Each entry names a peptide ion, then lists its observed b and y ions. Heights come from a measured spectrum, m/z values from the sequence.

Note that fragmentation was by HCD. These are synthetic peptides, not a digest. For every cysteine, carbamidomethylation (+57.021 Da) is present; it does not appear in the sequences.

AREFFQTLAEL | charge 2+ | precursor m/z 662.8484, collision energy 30
132.102(2593) <y1>
228.146(494) <b2>
261.145(2469) <y2>
326.166(370) <b5^2+>
332.182(1357) <y3>
357.188(370) <b3>
390.195(1357) <b6^2+>
440.719(5928) <b7^2+>
497.261(1605) <b8^2+>
504.257(988) <b4>
532.780(1482) <b9^2+>
546.313(370) <y5>
651.325(2715) <b5>
779.383(4568) <b6>
880.431(9751) <b7>
993.515(7407) <b8>
1064.552(10000) <b9>
1193.595(3086) <b10>

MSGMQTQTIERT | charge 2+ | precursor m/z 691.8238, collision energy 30
120.066(200) <y1>
219.080(2700) <b2>
276.101(6201) <b3>
276.167(2600) <y2>
405.209(3401) <y3>
407.142(1300) <b4>
488.757(600) <y8^2+>
518.293(2700) <y4>
535.200(900) <b5>
554.277(300) <y9^2+>
582.788(400) <y10^2+>
619.341(5200) <y5>
626.304(600) <y11^2+>
632.295(500) <b11^2+>
636.248(400) <b6>
747.400(4800) <y6>
764.307(200) <b7>
848.447(10000) <y7>
865.354(200) <b8>
976.506(6899) <y8>
1107.546(1000) <y9>
1164.568(3701) <y10>
1251.600(2200) <y11>

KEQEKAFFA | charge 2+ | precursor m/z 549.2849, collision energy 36
237.123(10000) <y2>
258.145(2344) <b2>
357.693(469) <b6^2+>
386.203(2187) <b3>
431.227(1562) <b7^2+>
504.761(469) <b8^2+>
515.246(2187) <b4>
583.324(1562) <y5>
643.341(2344) <b5>
712.366(781) <y6>
714.378(2656) <b6>
840.425(1250) <y7>
861.446(3280) <b7>
969.468(1094) <y8>

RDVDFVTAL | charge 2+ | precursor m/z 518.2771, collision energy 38
132.102(3101) <y1>
203.139(2300) <y2>
243.619(100) <b4^2+>
272.135(400) <b2>
304.187(200) <y3>
371.204(400) <b3>
417.211(500) <b7^2+>
486.231(8799) <b4>
633.299(10000) <b5>
732.367(3201) <b6>
833.415(1500) <b7>
904.452(600) <b8>

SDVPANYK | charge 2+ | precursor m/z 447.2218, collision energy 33
147.113(700) <y1>
203.066(3601) <b2>
296.658(2200) <y5^2+>
302.135(300) <b3>
310.176(1000) <y2>
424.219(1600) <y3>
495.256(1801) <y4>
592.309(10000) <y5>
691.377(1100) <y6>
806.404(200) <y7>

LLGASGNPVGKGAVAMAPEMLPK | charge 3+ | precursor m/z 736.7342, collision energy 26
147.113(833) <y1>
227.175(2708) <b2>
244.166(1875) <y2>
284.197(1250) <b3>
355.234(625) <b4>
442.266(417) <b5>
561.817(625) <b13^2+>
646.870(833) <b15^2+>
700.375(625) <y14^2+>
714.385(4375) <y6>
747.909(625) <b17^2+>
785.423(1666) <y7>
798.436(2291) <y16^2+>
809.452(417) <b9>
855.458(1042) <y17^2+>
883.968(625) <y18^2+>
916.463(2500) <y8>
927.484(3542) <y19^2+>
963.003(625) <y20^2+>
983.018(833) <b21^2+>
987.500(2291) <y9>
991.514(10000) <y21^2+>
1048.056(1042) <y22^2+>
1086.569(833) <y10>
1122.627(625) <b13>
1214.627(625) <y12>

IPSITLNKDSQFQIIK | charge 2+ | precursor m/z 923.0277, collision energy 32
147.113(2417) <y1>
211.144(2197) <b2>
260.197(4065) <y2>
298.176(5386) <b3>
373.281(2087) <y3>
411.260(1318) <b4>
501.340(1208) <y4>
512.308(2856) <b5>
553.814(110) <y9^2+>
599.327(220) <b11^2+>
610.835(439) <y10^2+>
625.392(879) <b6>
648.408(1208) <y5>
667.377(439) <y11^2+>
672.862(879) <b12^2+>
717.901(1538) <y12^2+>
736.891(3296) <b13^2+>
739.435(1099) <b7>
774.443(1318) <y13^2+>
776.466(439) <y6>
793.433(1538) <b14^2+>
817.959(1208) <y14^2+>
849.975(330) <b15^2+>
863.499(2527) <y7>
866.486(10000) <y15^2+>
867.530(659) <b8>
978.525(2856) <y8>
982.557(1099) <b9>
1069.589(330) <b10>
1106.620(2087) <y9>
1197.647(879) <b11>
1220.663(4614) <y10>
1333.747(2637) <y11>
1344.716(769) <b12>
1434.795(4065) <y12>
1472.774(1318) <b13>
1547.879(549) <y13>
1585.858(659) <b14>
1634.911(1758) <y14>
1731.964(330) <y15>

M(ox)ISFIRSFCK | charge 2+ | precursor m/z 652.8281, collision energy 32
147.113(1100) <y1>
261.127(2300) <b2>
307.143(1801) <y2>
348.159(1100) <b3>
454.212(200) <y3>
479.252(300) <y7^2+>
522.768(1500) <y8^2+>
541.244(500) <y4>
579.310(600) <y9^2+>
697.345(1300) <y5>
764.412(200) <b6>
810.429(1500) <y6>
851.444(200) <b7>
957.497(2400) <y7>
998.513(700) <b8>
1044.530(10000) <y8>
1157.614(800) <y9>

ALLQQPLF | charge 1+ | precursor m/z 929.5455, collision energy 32
166.086(506) <y1>
185.128(6963) <b2>
279.170(4683) <y2>
298.213(6582) <b3>
376.223(10000) <y3>
426.271(6836) <b4>
504.282(1772) <y4>
554.330(6074) <b5>
632.340(253) <y5>
651.382(886) <b6>
764.466(506) <b7>

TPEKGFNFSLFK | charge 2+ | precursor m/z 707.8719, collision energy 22
147.113(2354) <y1>
199.108(2354) <b2>
294.181(4509) <y2>
328.150(2942) <b3>
407.265(980) <y3>
456.245(5688) <b4>
494.297(1569) <y4>
513.267(1177) <b5>
544.300(2744) <y9^2+>
561.285(1372) <b10^2+>
608.822(10000) <y10^2+>
634.819(980) <b11^2+>
641.366(588) <y5>
657.348(9214) <y11^2+>
660.335(784) <b6>
755.409(1177) <y6>
902.477(1177) <y7>
921.446(588) <b8>
959.499(9019) <y8>
1008.479(588) <b9>
1087.594(2354) <y9>
1121.563(2157) <b10>
1216.636(1765) <y10>
1268.631(1765) <b11>

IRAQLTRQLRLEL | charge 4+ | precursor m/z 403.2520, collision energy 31
132.102(1200) <y1>
235.148(300) <b4^2+>
270.192(1300) <b2>
341.230(500) <b3>
412.926(2700) <b10^3+>
420.264(300) <b7^2+>
450.621(800) <b11^3+>
464.290(400) <y7^2+>
469.288(2000) <b4>
493.635(10000) <b12^3+>
499.639(5298) <y12^3+>
514.814(4800) <y8^2+>
540.835(200) <b9^2+>
571.356(3701) <y9^2+>
635.385(300) <y10^2+>
670.904(500) <y11^2+>